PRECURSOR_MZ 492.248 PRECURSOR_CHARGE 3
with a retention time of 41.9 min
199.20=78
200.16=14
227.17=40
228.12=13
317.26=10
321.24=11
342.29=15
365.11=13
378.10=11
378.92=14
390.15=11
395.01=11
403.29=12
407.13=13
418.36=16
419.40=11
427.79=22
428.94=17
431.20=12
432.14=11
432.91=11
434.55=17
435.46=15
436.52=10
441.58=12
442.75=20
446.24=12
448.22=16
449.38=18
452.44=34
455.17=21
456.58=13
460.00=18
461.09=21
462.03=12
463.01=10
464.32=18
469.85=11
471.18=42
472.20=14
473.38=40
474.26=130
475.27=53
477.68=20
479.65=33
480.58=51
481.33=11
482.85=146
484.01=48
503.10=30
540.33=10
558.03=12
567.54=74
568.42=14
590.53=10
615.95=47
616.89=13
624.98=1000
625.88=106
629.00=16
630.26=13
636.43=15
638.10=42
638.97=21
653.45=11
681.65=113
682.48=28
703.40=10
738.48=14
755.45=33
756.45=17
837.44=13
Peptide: LLDETSYIHNNR
Conf.: 99%
PTMs: none; Share of listed intensity explained: 48%; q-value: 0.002; Order taken from the database: S6-R12
Assignments: 199.20 -> a2; 227.17 -> b2; 452.44 -> y7^2; 471.18 -> b4; 472.20 -> b4 iso1; 567.54 -> y9^2; 624.98 -> y10^2; 681.65 -> y11^2

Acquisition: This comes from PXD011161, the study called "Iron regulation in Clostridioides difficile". The biological source of the sample is Clostridioides difficile 050-P50-2011. The protein sample was treated with trypsin for digestion. Instrument: LTQ Orbitrap Elite (fragmentation by CID). Low-resolution MS/MS; allow 0.5 m/z on fragment masses.